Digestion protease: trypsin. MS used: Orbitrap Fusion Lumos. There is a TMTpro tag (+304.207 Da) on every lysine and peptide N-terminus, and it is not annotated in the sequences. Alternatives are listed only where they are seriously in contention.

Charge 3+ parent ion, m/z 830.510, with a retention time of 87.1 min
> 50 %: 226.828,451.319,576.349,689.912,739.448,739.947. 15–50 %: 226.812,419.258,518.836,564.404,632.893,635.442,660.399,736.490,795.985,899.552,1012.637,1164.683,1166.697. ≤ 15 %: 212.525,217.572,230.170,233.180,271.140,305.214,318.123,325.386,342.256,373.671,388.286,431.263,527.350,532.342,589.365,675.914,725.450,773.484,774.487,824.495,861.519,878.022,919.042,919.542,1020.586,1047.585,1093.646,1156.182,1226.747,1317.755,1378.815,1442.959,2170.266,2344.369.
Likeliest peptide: KLADDINVLYTAIK
Est. probability: 99%
Mods: only the fixed ones
Chemical formula: C96[13C]21H196N20[15N]6O31
Calculated monoisotopic mass: 2488.5086 Da
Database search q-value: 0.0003
Order taken from the database: K1-D4
Marked peaks: 451.319 = y1, 564.404 = y2, 635.442 = y3, 736.490 = y4, 899.552 = y5, 1012.637 = y6, 518.836 = b4 2+, 576.349 = b5 2+, 632.893 = b6 2+, 1378.815 = b7, 689.912 = b7 2+, 739.448 = b8 2+, 795.985 = b9 2+, 919.042 = b11-H2O 2+, 305.214 = cleaved tag, 739.947 = b8 2+ isotope, 919.542 = b11-H2O 2+ isotope